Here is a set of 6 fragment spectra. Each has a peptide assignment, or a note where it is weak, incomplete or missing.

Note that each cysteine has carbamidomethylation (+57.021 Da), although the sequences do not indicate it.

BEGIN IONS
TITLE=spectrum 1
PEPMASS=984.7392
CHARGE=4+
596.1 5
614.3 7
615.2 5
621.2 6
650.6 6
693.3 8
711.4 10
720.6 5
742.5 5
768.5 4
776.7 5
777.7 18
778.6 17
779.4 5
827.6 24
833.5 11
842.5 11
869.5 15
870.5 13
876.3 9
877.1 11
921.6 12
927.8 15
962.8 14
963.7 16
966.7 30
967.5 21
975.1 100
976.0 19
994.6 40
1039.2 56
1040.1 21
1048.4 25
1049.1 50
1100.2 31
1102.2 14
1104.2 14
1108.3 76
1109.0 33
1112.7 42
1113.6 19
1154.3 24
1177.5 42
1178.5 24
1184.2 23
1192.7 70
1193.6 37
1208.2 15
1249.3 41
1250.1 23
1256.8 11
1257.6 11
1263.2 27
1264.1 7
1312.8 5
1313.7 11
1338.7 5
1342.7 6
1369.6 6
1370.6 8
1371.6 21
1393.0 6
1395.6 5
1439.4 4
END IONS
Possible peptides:
1. KEM(ox)AQYASNITSVLCQFPSQQIANILDSHAATLNR | high
Chemical formula: C168H271N49O56S2
Intensity explained: 34%
Cleavages seen: 9 of 34
Peak assignments: {"y18 3+": 650.6, "b13 2+": 720.6, "y8": 869.5, "y18 2+": 975.1, "b17 2+": 994.6, "b9": 1039.2, "b9 M+1": 1040.1, "y19 2+": 1048.4, "y20 2+": 1112.7, "y21 2+": 1192.7, "y22 2+": 1249.3, "y25 2+": 1393.0, "y13": 1395.6}

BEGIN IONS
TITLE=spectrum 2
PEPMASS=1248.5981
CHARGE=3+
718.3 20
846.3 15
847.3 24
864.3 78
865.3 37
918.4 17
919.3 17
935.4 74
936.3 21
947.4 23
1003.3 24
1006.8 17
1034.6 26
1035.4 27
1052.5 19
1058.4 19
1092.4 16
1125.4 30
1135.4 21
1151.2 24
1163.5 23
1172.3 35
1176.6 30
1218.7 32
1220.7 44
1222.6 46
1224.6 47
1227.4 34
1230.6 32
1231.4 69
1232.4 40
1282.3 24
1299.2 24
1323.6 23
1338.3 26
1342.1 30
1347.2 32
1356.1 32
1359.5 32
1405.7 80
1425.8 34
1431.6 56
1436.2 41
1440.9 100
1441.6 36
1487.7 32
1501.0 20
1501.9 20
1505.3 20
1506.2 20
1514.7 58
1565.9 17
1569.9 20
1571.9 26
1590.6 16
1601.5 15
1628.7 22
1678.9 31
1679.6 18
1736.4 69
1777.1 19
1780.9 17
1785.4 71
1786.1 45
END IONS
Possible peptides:
1. EASFEYLQNEGERLLLEAMDELEVAFNNTNVR | high
Chemical formula: C162H251N43O57S
Intensity explained: 38%
Cleavages seen: 12 of 31
Peak assignments: {"y7-H2O": 846.3, "y7-NH3": 847.3, "y7": 864.3, "y7 M+1": 865.3, "y8": 935.4, "y8 M+1": 936.3, "b16 2+": 947.4, "y26 3+": 1006.8, "y9": 1034.6, "y10": 1163.5, "b22-H2O 2+": 1282.3, "b23 2+": 1356.1, "y12": 1405.7, "b25 2+": 1440.9, "b26-H2O 2+": 1505.3, "b26 2+": 1514.7, "y27 2+": 1590.6, "b28 2+": 1628.7, "b29 2+": 1678.9, "b31 2+": 1785.4}

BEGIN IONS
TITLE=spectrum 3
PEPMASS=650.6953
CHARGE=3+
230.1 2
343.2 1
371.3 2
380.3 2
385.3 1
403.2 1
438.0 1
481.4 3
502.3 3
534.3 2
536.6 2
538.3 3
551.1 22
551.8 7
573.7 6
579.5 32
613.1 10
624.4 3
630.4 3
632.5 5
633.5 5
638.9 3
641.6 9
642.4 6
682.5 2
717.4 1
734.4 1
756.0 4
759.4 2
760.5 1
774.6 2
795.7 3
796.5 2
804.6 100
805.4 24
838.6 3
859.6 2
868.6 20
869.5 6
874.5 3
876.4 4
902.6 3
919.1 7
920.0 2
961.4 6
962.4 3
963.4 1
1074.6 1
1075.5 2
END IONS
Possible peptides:
1. ITKPFFAAISDEKVQQK | very high
Chemical formula: C90H144N22O26
Intensity explained: 62%
Cleavages seen: 14 of 16
Peak assignments: {"y8 2+": 481.4, "y4": 502.3, "y15 3+": 579.5, "y16 3+": 613.1, "y5": 630.4, "y12 2+": 682.5, "y13 2+": 756.0, "y6": 759.4, "y6 M+1": 760.5, "b14 2+": 774.6, "y14 2+": 804.6, "b15 2+": 838.6, "y15 2+": 868.6, "y7": 874.5, "b8": 876.4, "b16 2+": 902.6, "y16 2+": 919.1, "y8": 961.4, "y8 M+1": 962.4, "y9": 1074.6}

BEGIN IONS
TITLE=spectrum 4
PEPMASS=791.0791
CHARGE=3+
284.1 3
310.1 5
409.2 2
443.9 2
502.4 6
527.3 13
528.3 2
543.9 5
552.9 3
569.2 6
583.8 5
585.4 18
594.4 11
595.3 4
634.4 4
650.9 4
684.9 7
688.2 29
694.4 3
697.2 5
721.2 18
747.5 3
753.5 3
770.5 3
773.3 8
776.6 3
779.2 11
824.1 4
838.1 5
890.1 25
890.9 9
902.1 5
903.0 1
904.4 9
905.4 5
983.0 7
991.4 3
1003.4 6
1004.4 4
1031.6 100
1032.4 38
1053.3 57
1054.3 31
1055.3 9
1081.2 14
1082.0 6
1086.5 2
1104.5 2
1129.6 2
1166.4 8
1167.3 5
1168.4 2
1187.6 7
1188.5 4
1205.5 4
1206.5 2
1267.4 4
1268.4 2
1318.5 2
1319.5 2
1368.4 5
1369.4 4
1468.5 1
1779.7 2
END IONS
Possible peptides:
1. SVRHLIDNCAFRLYGHWVK | low
Peak assignments: {"y4": 569.2, "b10 2+": 583.8, "y14 2+": 890.1, "b15 2+": 902.1, "y9": 1205.5, "y9 M+1": 1206.5}

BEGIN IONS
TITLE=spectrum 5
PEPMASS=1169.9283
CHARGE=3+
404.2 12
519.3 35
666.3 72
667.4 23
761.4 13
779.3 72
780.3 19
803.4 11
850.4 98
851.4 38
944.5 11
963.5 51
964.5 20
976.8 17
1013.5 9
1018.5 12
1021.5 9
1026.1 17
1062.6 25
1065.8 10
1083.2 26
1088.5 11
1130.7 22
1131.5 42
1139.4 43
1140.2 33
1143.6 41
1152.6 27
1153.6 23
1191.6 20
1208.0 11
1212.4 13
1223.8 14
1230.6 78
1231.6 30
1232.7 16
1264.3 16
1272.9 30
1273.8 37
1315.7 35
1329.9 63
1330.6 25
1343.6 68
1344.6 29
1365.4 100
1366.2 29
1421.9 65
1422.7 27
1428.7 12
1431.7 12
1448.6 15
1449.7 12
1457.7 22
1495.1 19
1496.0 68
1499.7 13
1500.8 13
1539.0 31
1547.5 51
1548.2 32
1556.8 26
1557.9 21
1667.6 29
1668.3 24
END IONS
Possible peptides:
1. VSDIPQYSQLVLNVCETLQEEVIALFDQTR | very high
Chemical formula: C154H247N39O52S
Intensity explained: 74%
Cleavages seen: 18 of 29
Peak assignments: {"y3": 404.2, "y4": 519.3, "y5": 666.3, "y5 M+1": 667.4, "y6-H2O": 761.4, "y6": 779.3, "y6 M+1": 780.3, "b7": 803.4, "y7": 850.4, "y7 M+1": 851.4, "y8": 963.5, "y8 M+1": 964.5, "y16 2+": 976.8, "b9": 1018.5, "b18-H2O 2+": 1021.5, "y17 2+": 1026.1, "y9": 1062.6, "y18 2+": 1083.2, "y19-H2O 2+": 1130.7, "b10": 1131.5, "y19 2+": 1139.4, "y10": 1191.6, "b21 2+": 1223.8, "b11": 1230.6, "b11 M+1": 1231.6, "b22-H2O 2+": 1264.3, "b22 2+": 1272.9, "a12": 1315.7, "b23 2+": 1329.9, "b12": 1343.6, "b12 M+1": 1344.6, "b24 2+": 1365.4, "b25 2+": 1421.9, "y12-NH3": 1431.7, "y12": 1448.6, "y12 M+1": 1449.7, "b13": 1457.7, "b26 2+": 1495.1, "y26 2+": 1547.5, "b14": 1556.8, "b14 M+1": 1557.9, "b29 2+": 1667.6}

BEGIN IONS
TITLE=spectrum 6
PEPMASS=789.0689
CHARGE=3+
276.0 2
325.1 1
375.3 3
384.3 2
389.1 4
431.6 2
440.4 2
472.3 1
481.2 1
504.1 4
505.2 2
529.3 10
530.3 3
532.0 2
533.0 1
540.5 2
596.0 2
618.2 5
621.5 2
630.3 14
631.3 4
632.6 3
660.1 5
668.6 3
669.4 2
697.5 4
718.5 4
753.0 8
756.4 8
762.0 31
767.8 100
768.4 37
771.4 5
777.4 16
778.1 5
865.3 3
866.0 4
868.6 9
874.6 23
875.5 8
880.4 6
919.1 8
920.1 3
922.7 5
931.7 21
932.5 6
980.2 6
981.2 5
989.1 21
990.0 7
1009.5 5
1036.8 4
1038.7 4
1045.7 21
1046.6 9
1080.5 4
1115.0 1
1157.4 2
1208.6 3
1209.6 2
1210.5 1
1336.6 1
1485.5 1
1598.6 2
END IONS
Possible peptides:
1. M(ox)QLDNPSKVQQAELHTGSLPR | very high
Chemical formula: C99H165N31O34S
Intensity explained: 37%
Cleavages seen: 14 of 20
Peak assignments: {"b2": 276.0, "y7 2+": 384.3, "b3": 389.1, "y4": 472.3, "b4": 504.1, "y5": 529.3, "y5 M+1": 530.3, "y11-H2O 2+": 596.0, "b5": 618.2, "y6": 630.3, "y6 M+1": 631.3, "y13 2+": 718.5, "b15 2+": 868.6, "y16 2+": 874.6, "y8": 880.4, "b16 2+": 919.1, "y17 2+": 931.7, "y18 2+": 989.1, "y9": 1009.5, "b19-H2O 2+": 1038.7, "y19 2+": 1045.7, "y10": 1080.5, "y11": 1208.6, "y11 M+1": 1209.6, "y12": 1336.6}

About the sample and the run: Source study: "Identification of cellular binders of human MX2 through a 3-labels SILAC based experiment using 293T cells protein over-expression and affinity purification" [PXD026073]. organism=Homo sapiens. Proteolysis was carried out with trypsin. The mass spectrometer used for acquisition was LTQ Orbitrap Velos. Low-resolution MS/MS; allow 0.5 m/z on fragment masses.